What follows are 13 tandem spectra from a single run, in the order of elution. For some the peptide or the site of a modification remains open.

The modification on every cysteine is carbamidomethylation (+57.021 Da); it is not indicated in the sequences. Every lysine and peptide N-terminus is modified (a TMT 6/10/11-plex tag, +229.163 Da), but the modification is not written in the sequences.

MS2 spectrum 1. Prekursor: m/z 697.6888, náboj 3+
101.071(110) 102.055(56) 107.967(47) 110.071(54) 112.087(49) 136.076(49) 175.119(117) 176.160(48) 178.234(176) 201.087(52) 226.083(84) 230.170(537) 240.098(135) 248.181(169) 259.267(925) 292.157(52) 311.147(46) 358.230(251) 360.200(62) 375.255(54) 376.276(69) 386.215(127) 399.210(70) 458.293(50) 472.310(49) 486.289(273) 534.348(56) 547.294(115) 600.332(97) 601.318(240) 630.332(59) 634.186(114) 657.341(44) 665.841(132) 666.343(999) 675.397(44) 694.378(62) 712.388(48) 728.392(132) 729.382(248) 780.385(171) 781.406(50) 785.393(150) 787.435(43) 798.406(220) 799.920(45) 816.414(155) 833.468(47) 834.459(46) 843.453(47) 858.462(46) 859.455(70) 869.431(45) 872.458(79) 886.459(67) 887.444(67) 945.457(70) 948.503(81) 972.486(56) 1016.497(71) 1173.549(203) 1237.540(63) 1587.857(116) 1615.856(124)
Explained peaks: y5 = 833.468; b1 = 358.230; b2 = 486.289; b3 = 601.318; b4 = 729.382; b5 = 816.414; b6 = 887.444; b7 = 1016.497; b10 = 1615.856; b11++ = 872.458; b5-H2O = 798.406; b6-H2O = 869.431; b10-NH3++ = 799.920; a2 = 458.293; a6 = 859.455; a10 = 1587.857; imm. Q = 101.071; imm. E = 102.055; whole tag = 230.170
Top candidate: QQN(deam)QSAEQNKQQNS
Assignment confidence: 0.75
Other candidates: QQNQ(deam)SAEQNKQQNS [0.10]; QQNQSAEQN(deam)KQQNS [0.10]
The site of the modification is ambiguous.

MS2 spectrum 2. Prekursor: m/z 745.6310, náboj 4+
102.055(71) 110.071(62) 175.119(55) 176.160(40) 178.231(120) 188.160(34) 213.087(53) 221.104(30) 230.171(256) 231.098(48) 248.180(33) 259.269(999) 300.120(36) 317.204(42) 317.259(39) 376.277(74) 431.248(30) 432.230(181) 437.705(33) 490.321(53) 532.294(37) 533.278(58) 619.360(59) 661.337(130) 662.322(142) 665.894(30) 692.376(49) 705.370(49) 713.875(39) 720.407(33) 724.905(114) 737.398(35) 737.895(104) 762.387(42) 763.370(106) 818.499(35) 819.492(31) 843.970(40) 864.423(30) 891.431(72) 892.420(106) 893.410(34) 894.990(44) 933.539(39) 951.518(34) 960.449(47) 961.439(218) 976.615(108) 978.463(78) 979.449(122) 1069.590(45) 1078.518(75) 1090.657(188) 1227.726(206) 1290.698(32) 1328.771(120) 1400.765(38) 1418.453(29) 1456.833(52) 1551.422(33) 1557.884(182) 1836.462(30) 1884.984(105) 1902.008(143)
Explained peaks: y1 = 376.277; y2 = 490.321; y3 = 619.360; y4 = 976.615; y5 = 1090.657; y6 = 1227.726; y7 = 1328.771; y8 = 1456.833; y9 = 1557.884; y10++ = 843.970; y12 = 1902.008; y12++ = 951.518; b1 = 317.204; b2 = 432.230; b3 = 533.278; b4 = 662.322; b5 = 763.370; b6 = 892.420; b7 = 979.449; b8 = 1078.518; y8-NH3++ = 720.407; y12-NH3 = 1884.984; b7-H2O = 961.439; a6 = 864.423; internal TE-H2O = 213.087; internal TE = 231.098; imm. E = 102.055; imm. H = 110.071; whole tag = 230.171
Top candidate: SN(deam)TETESVNTETQTHNKENK
Assignment confidence: 0.85
Modifications: deamidation on N2
Formula: C114[13C]12H206N31[15N]3O48
Calculated mass: 2978.5037 Da
Cleavages seen: 18 of 19

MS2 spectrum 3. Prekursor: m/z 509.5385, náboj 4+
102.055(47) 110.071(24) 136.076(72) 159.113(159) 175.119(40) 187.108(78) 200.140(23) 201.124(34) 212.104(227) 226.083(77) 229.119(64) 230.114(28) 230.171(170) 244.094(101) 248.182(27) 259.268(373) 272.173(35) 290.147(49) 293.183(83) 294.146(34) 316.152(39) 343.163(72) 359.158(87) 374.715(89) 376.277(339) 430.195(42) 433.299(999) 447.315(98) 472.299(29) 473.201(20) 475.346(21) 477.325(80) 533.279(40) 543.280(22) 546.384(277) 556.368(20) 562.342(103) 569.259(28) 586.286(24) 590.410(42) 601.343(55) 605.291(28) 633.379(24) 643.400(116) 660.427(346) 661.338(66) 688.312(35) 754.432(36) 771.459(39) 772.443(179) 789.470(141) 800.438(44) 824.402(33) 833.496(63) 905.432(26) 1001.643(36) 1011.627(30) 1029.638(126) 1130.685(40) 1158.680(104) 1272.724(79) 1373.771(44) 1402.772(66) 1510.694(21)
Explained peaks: y1 = 376.277; y2 = 447.315; y3 = 562.342; y4 = 633.379; b2 = 472.299; b3 = 601.343; b5 = 1029.638; b6 = 1158.680; b7 = 1272.724; b5-H2O = 1011.627; a5 = 1001.643; a6 = 1130.685; imm. E = 102.055; whole tag = 230.171
Top candidate: LEEAKENEADAK at M+1
Assignment confidence: 0.99
Modifications: only the fixed ones
Formula: C79[13C]12H151N18[15N]3O30
Calculated mass: 2033.1249 Da
Cleavages seen: 9 of 11

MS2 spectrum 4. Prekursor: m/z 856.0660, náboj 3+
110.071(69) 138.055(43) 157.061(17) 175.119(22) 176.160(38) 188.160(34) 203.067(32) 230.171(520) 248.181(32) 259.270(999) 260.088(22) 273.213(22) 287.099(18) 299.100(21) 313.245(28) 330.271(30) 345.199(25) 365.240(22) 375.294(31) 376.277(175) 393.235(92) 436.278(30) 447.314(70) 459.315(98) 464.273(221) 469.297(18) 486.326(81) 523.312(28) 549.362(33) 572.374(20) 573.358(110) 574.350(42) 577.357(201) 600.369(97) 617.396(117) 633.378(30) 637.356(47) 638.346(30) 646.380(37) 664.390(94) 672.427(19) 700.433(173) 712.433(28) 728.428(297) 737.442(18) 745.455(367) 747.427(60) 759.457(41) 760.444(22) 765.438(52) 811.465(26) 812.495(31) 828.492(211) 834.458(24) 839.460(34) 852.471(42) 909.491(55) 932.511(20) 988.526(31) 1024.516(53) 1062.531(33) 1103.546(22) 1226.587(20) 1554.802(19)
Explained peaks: y1 = 376.277; y2 = 523.312; y3 = 637.356; b1 = 393.235; b2 = 464.273; b3 = 577.357; b4 = 664.390; b5 = 765.438; b6 = 852.471; b7 = 909.491; b8 = 1024.516; b10 = 1226.587; y2-CH4SO = 459.315; y3-CH4SO = 573.358; y4-CH4SO = 672.427; y5-CH4SO = 759.457; y8-CH4SO = 988.526; b4-H2O = 646.380; b5-H2O = 747.427; b6-H2O = 834.458; a1 = 365.240; a2 = 436.278; a3 = 549.362; a5 = 737.442; internal SGN(deam) = 260.088; whole tag = 230.171
Top candidate: YAISTSGN(deam)SDSSNGGDSVNM(ox)K
Assignment confidence: 0.95
Modifications: deamidation on N8 and oxidation on M20
Formula: C98[13C]8H170N26[15N]2O43S
Calculated mass: 2565.1906 Da
Cleavages seen: 12 of 20

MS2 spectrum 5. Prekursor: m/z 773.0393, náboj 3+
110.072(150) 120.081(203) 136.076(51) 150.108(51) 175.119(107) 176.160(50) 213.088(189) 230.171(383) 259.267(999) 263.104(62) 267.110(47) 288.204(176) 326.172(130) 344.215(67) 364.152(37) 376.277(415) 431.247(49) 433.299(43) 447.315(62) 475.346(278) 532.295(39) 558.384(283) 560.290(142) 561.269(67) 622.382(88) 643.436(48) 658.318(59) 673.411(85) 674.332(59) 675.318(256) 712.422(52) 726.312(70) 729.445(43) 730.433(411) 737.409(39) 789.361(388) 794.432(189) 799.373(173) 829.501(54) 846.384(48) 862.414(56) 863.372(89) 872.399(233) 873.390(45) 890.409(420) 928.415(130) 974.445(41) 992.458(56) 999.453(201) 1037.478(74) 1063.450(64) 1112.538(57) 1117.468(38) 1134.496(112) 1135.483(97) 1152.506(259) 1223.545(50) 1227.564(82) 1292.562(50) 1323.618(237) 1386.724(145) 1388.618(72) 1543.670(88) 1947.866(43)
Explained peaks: y1 = 376.277; y2 = 475.346; y3 = 622.382; y4 = 737.409; y5 = 794.432; b1 = 344.215; b2 = 431.247; b3 = 560.290; b4 = 675.318; b5 = 789.361; b6 = 890.409; b7 = 1037.478; b8 = 1152.506; b9 = 1223.545; y3-CH4SO = 558.384; y4-CH4SO = 673.411; y5-CH4SO = 730.433; y6-CH4SO = 829.501; b6-H2O = 872.399; b6-NH3 = 873.390; b8-H2O = 1134.496; b8-NH3 = 1135.483; b10-H2O = 1292.562; a3 = 532.295; a6 = 862.414; internal TFD = 364.152; imm. F = 120.081; whole tag = 230.171
Top candidate: NSEN(deam)NTFDASNVGN(deam)M(ox)VK
Assignment confidence: 0.60
Other candidates: NSENN(deam)TFDASNVGN(deam)M(ox)VK [0.35]
The site of the modification is ambiguous.

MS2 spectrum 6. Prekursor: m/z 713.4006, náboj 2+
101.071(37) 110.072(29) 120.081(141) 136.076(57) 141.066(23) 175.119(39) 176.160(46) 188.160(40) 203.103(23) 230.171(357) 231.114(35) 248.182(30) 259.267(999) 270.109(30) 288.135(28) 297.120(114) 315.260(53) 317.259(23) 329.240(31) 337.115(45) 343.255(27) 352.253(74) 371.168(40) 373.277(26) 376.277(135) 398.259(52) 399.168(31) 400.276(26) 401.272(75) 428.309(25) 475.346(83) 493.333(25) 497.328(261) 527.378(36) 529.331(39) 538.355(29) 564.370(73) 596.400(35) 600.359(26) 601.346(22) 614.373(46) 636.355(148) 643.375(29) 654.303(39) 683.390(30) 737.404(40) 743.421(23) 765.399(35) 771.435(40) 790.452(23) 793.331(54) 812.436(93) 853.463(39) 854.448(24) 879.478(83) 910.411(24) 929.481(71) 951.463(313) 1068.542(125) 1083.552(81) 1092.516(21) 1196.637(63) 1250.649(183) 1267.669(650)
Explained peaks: y1 = 376.277; y2 = 475.346; y4 = 683.390; y5 = 812.436; y8 = 1083.552; b1 = 343.255; b2 = 400.276; b4 = 614.373; b5 = 743.421; b7 = 951.463; a1 = 315.260; whole tag = 230.171
Top candidate: LGVDEADVK and a sodium ion in place of a proton (+21.982 Da), position not fixed by the fragments
Assignment confidence: 0.90

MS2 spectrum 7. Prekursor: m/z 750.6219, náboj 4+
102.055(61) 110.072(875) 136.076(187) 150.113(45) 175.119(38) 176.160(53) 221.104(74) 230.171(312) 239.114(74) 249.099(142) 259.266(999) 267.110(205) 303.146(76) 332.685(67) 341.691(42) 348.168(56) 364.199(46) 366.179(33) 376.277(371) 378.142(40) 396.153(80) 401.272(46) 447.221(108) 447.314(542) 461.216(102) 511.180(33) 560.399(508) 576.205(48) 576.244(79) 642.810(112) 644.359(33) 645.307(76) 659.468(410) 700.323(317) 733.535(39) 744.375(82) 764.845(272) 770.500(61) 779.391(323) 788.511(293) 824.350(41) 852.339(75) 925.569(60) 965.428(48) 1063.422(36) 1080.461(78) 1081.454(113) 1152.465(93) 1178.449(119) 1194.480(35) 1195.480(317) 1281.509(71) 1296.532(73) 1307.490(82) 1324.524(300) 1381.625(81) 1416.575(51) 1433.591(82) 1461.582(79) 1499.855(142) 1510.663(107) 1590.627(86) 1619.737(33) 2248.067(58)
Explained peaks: -
Top candidate: no confident match

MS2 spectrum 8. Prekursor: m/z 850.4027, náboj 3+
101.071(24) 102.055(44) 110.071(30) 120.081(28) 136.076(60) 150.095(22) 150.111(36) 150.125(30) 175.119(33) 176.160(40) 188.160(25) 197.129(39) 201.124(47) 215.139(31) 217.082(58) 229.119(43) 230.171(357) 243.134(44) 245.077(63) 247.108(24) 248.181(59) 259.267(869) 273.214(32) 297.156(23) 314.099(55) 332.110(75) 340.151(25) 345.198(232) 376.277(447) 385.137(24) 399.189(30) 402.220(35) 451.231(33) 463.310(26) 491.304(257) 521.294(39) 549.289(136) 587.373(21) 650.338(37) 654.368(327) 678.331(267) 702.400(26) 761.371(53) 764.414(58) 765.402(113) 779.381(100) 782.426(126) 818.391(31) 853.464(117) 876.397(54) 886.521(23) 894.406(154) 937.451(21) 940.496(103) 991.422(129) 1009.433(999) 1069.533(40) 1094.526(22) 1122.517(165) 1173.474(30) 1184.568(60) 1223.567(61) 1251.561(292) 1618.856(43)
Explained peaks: y1 = 376.277; y2 = 491.304; y3 = 654.368; y4 = 782.426; y5 = 853.464; y6 = 940.496; y7 = 1069.533; y8 = 1184.568; b1 = 345.198; b2 = 402.220; b3 = 549.289; b4 = 678.331; b5 = 779.381; b6 = 894.406; b7 = 1009.433; b8 = 1122.517; b9 = 1251.561; y4-H2O = 764.414; y4-NH3 = 765.402; b5-H2O = 761.371; b6-H2O = 876.397; b7-H2O = 991.422; a3 = 521.294; a4 = 650.338; a8 = 1094.526; a9 = 1223.567; internal DL-CO = 201.124; internal LE-CO = 215.139; internal TD = 217.082; internal DL = 229.119; internal LE = 243.134; internal DE = 245.077; internal TDD-H2O = 314.099; internal TDD = 332.110; imm. Q = 101.071; imm. E = 102.055; imm. F = 120.081; imm. Y = 136.076; whole tag = 230.171
Top candidate: N(deam)GFETDDLEIDESAQYDK at M+1
Assignment confidence: 0.90
Modifications: deamidation on N1
Formula: C104[13C]8H168N22[15N]2O43
Calculated mass: 2547.1906 Da
Cleavages seen: 17 of 17

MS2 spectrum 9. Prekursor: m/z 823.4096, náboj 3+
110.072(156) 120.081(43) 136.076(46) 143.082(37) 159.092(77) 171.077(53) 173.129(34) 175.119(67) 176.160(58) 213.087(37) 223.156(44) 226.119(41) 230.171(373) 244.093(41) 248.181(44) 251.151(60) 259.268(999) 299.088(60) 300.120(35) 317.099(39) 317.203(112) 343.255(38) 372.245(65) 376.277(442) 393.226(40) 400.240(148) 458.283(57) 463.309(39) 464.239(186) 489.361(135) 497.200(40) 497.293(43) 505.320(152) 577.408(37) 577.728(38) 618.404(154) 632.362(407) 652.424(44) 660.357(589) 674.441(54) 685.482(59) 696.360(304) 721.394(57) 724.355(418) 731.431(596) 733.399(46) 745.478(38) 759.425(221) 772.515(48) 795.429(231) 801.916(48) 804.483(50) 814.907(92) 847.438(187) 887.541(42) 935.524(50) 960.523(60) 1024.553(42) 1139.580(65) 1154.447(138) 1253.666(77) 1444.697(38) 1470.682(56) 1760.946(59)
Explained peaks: y1 = 376.277; y2 = 505.320; y3 = 618.404; y4 = 804.483; b1 = 343.255; b2 = 458.283; b5 = 733.399; b6 = 847.438; b7 = 960.523; imm. W = 159.092; whole tag = 230.171
Top candidate: LN(deam)SSTNLTEDDDQWLEK at M+1
Assignment confidence: 0.80
Other candidates: LN(deam)SSTNLTEDDDQ(deam)WLEK [0.10]
Either deamidation, or the instrument picked a heavier isotope.

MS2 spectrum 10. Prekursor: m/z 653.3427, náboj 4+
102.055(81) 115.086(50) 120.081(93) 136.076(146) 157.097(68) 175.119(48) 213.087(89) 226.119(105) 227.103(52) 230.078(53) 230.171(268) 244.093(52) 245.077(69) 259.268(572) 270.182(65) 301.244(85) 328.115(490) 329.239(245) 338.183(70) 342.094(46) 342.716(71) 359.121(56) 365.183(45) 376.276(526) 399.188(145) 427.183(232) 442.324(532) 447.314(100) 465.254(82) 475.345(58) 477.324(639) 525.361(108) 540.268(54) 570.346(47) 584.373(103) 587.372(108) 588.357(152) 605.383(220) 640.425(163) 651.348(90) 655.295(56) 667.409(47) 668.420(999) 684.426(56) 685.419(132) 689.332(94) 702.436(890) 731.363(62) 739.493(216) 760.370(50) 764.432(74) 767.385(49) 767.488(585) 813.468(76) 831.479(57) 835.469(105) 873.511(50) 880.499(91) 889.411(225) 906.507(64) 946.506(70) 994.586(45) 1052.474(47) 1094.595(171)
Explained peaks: y1 = 376.276; y2 = 477.324; y3 = 605.383; y4 = 702.436; y5 = 831.479; y6 = 946.506; b1 = 329.239; b2 = 442.324; b4 = 668.420; b5 = 767.488; b8 = 1094.595; y3-H2O = 587.372; y3-NH3 = 588.357; y4-H2O = 684.426; y4-H2O++ = 342.716; y5-H2O = 813.468; a1 = 301.244; a4 = 640.425; a5 = 739.493; internal PN(deam) = 213.087; internal PQ = 226.119; internal PE = 227.103; internal DN = 230.078; internal NE = 244.093; internal ED = 245.077; internal PN(deam)D = 328.115; internal DNE = 359.121; internal VPN(deam)D = 427.183; internal PN(deam)DVI = 540.268; internal PN(deam)DVID = 655.295; imm. E = 102.055; whole tag = 230.171
Top candidate: VLPEVPN(deam)DVIDNEDEPQTK
Assignment confidence: 0.95
Modifications: deamidation on N7
Formula: C108[13C]8H186N24[15N]2O41
Calculated mass: 2609.3478 Da
Cleavages seen: 11 of 18

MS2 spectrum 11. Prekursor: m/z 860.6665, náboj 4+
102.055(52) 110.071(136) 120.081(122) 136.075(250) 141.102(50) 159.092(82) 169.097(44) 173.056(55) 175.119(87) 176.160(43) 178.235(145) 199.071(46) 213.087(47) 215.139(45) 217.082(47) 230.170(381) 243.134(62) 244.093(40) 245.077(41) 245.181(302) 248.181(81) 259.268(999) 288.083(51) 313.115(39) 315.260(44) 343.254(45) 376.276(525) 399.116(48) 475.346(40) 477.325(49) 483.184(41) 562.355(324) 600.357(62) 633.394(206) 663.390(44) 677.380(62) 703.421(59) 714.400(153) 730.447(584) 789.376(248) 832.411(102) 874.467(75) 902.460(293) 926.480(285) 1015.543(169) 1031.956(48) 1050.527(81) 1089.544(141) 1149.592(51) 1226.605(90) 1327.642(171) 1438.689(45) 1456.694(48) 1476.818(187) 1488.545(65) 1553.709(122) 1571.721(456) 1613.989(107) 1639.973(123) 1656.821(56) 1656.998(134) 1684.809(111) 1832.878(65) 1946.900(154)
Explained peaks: y1 = 376.276; y2 = 562.355; y3 = 633.394; y4 = 730.447; b1 = 343.254; b4 = 600.357; b5 = 714.400; b7 = 926.480; b8 = 1089.544; b9 = 1226.605; b10 = 1327.642; b11 = 1456.694; b12 = 1571.721; b13 = 1684.809; b15 = 1946.900; b11-H2O = 1438.689; b12-H2O = 1553.709; a1 = 315.260; a13 = 1656.821; internal PA-CO = 141.102; internal PA = 169.097; internal N(deam)G = 173.056; internal PD = 213.087; internal IE-CO = 215.139; internal ED-CO = 217.082; internal IE = 243.134; internal EN = 244.093; internal ED = 245.077; internal N(deam)GD = 288.083; internal HTED = 483.184; imm. E = 102.055; imm. H = 110.071; imm. F = 120.081; imm. Y = 136.075; imm. W = 159.092; whole tag = 230.170
Top candidate: IAGENPDYHTEDLFN(deam)AIEN(deam)GDYPAWK
Assignment confidence: 0.35
Other candidates: IAGENPDYHTEDLFNAIEN(deam)GDYPAWK at M+1 [0.30]; IAGENPDYHTEDLFN(deam)AIENGDYPAWK at M+1 [0.30]
Either deamidation, or the instrument picked a heavier isotope.

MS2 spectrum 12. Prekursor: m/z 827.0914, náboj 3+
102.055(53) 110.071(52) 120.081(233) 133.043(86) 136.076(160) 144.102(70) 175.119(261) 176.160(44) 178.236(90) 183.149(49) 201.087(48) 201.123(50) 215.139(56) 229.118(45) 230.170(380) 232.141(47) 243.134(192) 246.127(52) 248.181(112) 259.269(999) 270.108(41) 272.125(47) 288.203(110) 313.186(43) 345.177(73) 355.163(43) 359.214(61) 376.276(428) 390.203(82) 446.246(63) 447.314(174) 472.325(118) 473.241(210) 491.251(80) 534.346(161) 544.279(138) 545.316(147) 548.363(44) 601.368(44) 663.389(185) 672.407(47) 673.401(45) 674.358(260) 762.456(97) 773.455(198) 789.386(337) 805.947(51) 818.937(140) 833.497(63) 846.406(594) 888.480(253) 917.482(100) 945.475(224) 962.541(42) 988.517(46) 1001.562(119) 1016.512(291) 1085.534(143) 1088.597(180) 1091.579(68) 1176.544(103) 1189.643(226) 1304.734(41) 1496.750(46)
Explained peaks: y1 = 175.119; y2 = 288.203; y4 = 472.325; y5 = 601.368; y6 = 672.407; y7 = 773.455; y8 = 888.480; y9 = 1001.562; y10 = 1088.597; y11 = 1189.643; b1 = 359.214; b2 = 446.246; b3 = 545.316; b4 = 674.358; b5 = 789.386; b6 = 846.406; b7 = 945.475; b8 = 1016.512; b9 = 1176.544; a7 = 917.482; a8 = 988.517; internal AE = 201.087; internal SL = 201.123; internal LT = 215.139; internal VE = 229.118; internal N(deam)GV = 272.125; imm. E = 102.055; imm. C(cam) = 133.043; whole tag = 230.170
Top candidate: ESVEN(deam)GVACLTSLDTAEAILR at M+1
Assignment confidence: 0.90
Modifications: deamidation on N5
Formula: C101[13C]4H177N26[15N]O39S
Calculated mass: 2477.2522 Da
Cleavages seen: 19 of 20

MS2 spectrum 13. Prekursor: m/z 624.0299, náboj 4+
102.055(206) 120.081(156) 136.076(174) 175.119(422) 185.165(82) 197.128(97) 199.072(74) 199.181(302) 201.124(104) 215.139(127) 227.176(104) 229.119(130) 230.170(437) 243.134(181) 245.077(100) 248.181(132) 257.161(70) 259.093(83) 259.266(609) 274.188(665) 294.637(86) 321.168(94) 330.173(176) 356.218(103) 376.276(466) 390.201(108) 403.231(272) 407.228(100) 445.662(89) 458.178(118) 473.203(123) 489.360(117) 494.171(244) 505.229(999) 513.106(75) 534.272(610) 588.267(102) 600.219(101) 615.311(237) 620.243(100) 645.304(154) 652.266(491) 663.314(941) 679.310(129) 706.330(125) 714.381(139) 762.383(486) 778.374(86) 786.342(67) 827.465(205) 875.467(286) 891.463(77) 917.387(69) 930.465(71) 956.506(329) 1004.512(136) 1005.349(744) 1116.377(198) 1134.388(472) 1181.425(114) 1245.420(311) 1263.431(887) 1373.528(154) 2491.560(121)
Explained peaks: y1 = 175.119; y2 = 274.188; y3 = 403.231; y4 = 534.272; y5 = 663.314; y6 = 762.383; y7 = 875.467; y8 = 1004.512; b1 = 390.201; b2 = 505.229; b3 = 652.266; b6 = 1005.349; b7 = 1134.388; b8 = 1263.431; y2-NH3 = 257.161; y5-H2O = 645.304; b3-CH4SO = 588.267; b7-H2O = 1116.377; b8-H2O = 1245.420; internal LL-CO = 199.181; internal VE-CO = 201.124; internal EL-CO = 215.139; internal LL = 227.176; internal VE = 229.119; internal EL = 243.134; internal DE = 245.077; internal EE = 259.093; internal ELL = 356.218; internal D(al)DEE = 513.106; imm. E = 102.055; whole tag = 230.170
Top candidate: CDM(ox)VDDEELLELVEMEVR + an aluminium ion in place of three protons (+23.958 Da) (site open)
Assignment confidence: 0.90

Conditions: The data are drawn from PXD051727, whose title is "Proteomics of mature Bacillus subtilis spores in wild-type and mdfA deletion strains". The specimen is from Bacillus subtilis PY79. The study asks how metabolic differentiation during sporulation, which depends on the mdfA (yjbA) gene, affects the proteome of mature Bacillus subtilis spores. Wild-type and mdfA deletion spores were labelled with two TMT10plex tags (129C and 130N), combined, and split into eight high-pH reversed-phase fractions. The sample: strain: PY79; material: mature spores; extract: high pH reversed-phase peptide fraction; fraction: 1. The proteins were cleaved with trypsin. Data were collected on Orbitrap Fusion.